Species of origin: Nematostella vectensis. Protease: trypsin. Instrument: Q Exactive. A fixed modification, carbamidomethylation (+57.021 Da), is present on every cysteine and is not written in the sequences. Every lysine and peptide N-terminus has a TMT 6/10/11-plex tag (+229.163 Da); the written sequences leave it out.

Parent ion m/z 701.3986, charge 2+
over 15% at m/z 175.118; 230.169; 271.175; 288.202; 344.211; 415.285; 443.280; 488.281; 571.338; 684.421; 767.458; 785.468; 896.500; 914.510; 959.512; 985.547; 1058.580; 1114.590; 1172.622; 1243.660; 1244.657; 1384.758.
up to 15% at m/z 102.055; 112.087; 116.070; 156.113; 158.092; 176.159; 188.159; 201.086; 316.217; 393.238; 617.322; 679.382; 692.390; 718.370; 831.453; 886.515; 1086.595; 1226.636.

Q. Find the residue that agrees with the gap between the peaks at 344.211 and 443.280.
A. Subtraction gives 99.069, which matches the residue mass of valine (V) (99.068).

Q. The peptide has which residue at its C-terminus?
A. Residue: arginine (R).

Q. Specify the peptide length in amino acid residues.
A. 10 residues in total.

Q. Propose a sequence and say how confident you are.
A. NVQLTEAEIR 99%

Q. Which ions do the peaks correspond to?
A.
* 175.118 = y1
* 288.202 = y2
* 488.281 = y4
* 617.322 = y5
* 718.370 = y6
* 831.453 = y7
* 959.512 = y8
* 1058.580 = y9
* 344.211 = b1
* 443.280 = b2
* 571.338 = b3
* 684.421 = b4
* 785.468 = b5
* 914.510 = b6
* 985.547 = b7
* 1114.590 = b8
* 158.092 = y1-NH3
* 271.175 = y2-NH3
* 767.458 = b5-H2O
* 896.500 = b6-H2O
* 316.217 = a1
* 415.285 = a2
* 886.515 = a6
* 1086.595 = a8
* 692.390 = parent-H2O^2
* 201.086 = int EA
* 102.055 = imm(E)
* 112.087 = imm(R-NH3)
* 230.169 = intact tag

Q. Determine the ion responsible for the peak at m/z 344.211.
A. m/z: 344.211 | Ion: b1 | Description: the first residue (N), charge 1+

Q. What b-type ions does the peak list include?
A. b1, b2, b3, b4, b5, b6, b7 and b8.

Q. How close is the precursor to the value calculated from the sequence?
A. Theoretical m/z 701.3986; mass error 0.0 ppm.